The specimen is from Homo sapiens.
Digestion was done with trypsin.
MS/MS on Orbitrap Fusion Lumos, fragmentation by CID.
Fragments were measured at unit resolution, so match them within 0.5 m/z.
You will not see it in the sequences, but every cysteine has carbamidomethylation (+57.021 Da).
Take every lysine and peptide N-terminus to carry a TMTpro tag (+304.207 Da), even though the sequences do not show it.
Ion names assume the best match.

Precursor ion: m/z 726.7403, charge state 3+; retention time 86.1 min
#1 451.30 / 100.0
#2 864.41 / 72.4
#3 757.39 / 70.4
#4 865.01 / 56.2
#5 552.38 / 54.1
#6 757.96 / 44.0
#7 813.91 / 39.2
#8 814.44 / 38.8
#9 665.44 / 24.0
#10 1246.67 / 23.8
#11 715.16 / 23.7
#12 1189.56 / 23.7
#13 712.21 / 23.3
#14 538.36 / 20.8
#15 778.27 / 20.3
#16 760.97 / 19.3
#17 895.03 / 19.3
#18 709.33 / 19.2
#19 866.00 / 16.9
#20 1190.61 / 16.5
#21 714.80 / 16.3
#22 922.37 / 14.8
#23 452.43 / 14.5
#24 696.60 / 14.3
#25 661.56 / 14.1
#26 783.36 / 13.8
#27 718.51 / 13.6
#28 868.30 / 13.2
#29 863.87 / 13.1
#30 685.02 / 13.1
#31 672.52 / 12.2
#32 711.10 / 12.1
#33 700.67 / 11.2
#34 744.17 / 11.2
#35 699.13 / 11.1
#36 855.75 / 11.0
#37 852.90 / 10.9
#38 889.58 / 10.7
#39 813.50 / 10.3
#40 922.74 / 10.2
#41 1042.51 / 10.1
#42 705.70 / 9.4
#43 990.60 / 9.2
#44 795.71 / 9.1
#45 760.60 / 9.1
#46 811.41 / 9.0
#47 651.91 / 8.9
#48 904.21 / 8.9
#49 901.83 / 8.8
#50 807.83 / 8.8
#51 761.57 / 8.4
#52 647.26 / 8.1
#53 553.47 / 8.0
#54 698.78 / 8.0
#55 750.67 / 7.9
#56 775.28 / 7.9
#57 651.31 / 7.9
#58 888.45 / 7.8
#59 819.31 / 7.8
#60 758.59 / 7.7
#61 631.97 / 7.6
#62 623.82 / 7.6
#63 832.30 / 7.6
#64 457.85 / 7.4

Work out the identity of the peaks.
451.30 [y1+]; 864.41 [b13++]; 757.39 [b11++]; 552.38 [y2+]; 757.96 [y11++]; 813.91 [b12++]; 665.44 [y3+]; 1246.67 [b8+]; 1189.56 [b7+]; 1190.61 [b7+ isotope]; 452.43 [y1+ isotope]; 718.51 [y4-H2O+]; 672.52 [b9++]; 1042.51 [b6+]; 553.47 [y2+ isotope]; 888.45 [y13++]; 623.82 [b8++]

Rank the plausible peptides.
1) VMETNYFGPVALTK [very high]

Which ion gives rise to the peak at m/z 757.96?
The ion observed at m/z 757.96 is y11++. It represents the last 11 residues (TNYFGPVALTK), charge 2+.

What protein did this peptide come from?
Dehydrogenase/reductase SDR family member 7B (DHRS7B, Q6IAN0), residues 162 to 175.